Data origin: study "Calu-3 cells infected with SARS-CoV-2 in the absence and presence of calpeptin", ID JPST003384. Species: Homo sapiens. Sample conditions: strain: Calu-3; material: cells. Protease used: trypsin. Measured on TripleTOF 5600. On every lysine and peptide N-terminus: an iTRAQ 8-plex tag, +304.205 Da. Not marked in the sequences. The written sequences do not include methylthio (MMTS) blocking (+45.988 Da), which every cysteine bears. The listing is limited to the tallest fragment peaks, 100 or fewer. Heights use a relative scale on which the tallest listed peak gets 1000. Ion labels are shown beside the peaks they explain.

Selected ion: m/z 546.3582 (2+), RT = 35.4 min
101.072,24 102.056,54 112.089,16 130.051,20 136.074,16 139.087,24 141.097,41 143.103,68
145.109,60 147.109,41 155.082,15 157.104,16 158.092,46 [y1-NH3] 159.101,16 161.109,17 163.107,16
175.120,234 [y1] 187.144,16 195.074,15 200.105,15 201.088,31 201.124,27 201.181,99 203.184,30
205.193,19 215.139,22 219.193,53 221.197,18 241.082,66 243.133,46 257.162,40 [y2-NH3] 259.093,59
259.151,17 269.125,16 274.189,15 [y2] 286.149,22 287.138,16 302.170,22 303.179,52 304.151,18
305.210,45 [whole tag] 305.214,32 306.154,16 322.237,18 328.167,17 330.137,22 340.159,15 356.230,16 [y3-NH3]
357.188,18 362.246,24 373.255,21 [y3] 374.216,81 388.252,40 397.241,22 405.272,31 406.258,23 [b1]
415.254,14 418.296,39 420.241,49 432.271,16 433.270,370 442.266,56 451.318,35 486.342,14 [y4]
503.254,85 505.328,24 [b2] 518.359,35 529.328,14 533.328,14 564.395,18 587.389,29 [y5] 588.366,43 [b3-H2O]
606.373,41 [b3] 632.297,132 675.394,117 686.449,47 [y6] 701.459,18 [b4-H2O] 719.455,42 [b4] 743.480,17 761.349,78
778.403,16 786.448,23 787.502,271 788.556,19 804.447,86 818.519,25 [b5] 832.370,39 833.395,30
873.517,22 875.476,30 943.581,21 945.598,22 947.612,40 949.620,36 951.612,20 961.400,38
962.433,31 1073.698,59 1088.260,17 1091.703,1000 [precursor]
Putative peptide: TVTIVVR (confidence 0.90)
Modified residues: only the fixed ones
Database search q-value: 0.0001
Taxon: Homo sapiens
Measured neutral mass: 1090.702 Da
Probably co-isolated: QLEEAEEEAQR, 3+, precursor 545.94. Ions: y2 303.179, y3 374.216, y4 503.254, y5 632.297, b3 675.394, b5 875.476